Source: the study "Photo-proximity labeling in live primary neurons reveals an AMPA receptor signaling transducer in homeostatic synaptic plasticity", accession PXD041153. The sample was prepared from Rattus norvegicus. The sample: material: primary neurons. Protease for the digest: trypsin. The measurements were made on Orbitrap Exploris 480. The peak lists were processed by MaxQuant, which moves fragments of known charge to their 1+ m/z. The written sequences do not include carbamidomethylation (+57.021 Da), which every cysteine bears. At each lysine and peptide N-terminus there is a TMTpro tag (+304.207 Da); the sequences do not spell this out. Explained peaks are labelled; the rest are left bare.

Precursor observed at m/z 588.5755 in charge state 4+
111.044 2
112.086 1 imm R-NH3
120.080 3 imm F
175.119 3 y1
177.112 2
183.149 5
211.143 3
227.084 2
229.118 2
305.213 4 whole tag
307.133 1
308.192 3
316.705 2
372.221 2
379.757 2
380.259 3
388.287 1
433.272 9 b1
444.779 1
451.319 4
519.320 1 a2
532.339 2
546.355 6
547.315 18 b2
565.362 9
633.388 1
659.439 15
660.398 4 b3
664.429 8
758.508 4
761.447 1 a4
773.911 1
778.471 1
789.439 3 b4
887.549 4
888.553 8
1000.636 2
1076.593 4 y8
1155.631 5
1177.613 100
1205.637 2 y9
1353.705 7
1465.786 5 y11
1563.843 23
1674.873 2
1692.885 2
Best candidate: QNLEPLFEQYINNLRR
Est. probability: 99%
Other candidates: none in contention
Chemical formula: C99[13C]7H168N28[15N]2O30; Monoisotopic mass: 2350.2718 Da; Explained intensity: 20%; Bonds covered: 8 of 15; Order taken from the database: L6-F7, Q9-R15